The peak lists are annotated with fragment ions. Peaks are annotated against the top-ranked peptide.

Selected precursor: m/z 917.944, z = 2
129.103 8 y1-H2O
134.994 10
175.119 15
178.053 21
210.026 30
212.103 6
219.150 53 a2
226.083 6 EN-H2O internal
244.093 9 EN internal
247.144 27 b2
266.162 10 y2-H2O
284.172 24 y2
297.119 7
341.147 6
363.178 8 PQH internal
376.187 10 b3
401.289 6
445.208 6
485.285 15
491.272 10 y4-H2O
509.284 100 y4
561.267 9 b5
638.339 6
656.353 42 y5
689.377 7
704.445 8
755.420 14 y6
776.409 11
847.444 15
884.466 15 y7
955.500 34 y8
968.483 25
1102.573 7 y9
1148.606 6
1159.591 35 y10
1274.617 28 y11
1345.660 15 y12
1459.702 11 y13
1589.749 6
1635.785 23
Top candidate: FVENADGFAEVFPQHK
ID confidence: secure
Modifications: none
Calculated mass: 1833.8686 Da
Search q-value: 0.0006
Peptide ends: one end was not made by the enzyme
Residues the ladder does not order: F1-V2, P13-Q14, H15-K16

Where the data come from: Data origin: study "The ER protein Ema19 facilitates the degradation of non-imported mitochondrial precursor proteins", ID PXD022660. Species in the dataset: Chlamydomonas reinhardtii and Saccharomyces cerevisiae. Experimental condition: material: cell lysate; medium: full medium with 2% glucose; extract: GFP-Trap co-immunoprecipitation, on-bead tryptic digest. The peptides come from proteins digested with trypsin. Acquisition was done on Q Exactive HF. Processing: isotope clusters collapsed and converted to charge 1; other peaks left as measured.